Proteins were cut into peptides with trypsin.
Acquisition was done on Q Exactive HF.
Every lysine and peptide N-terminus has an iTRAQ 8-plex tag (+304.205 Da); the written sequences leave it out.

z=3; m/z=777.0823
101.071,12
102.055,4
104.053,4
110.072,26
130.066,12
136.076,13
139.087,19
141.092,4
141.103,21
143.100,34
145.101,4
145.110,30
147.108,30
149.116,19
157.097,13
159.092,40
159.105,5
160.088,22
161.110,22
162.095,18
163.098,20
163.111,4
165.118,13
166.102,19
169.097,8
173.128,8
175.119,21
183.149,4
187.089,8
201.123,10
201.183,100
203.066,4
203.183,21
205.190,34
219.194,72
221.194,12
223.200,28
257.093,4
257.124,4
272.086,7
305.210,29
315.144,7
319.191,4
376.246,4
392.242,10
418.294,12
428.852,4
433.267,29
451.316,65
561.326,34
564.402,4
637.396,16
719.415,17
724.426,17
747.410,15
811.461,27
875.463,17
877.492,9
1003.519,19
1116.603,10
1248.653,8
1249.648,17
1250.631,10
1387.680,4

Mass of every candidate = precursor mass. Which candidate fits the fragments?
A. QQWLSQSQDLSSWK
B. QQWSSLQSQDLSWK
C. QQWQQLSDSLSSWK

C, which is QQWQQLSDSLSSWK. How many b and y ions match? 7 for A, 7 for B and 10 for C.

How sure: 0.99
Peak annotations: 451.316 [y1], 637.396 [y2], 724.426 [y3], 811.461 [y4], 433.267 [b1], 561.326 [b2], 747.410 [b3], 875.463 [b4], 1003.519 [b5], 1116.603 [b6], 1387.680 [b9-H2O], 719.415 [a3], 101.071 [immonium Q], 159.092 [immonium W], 305.210 [tag ion]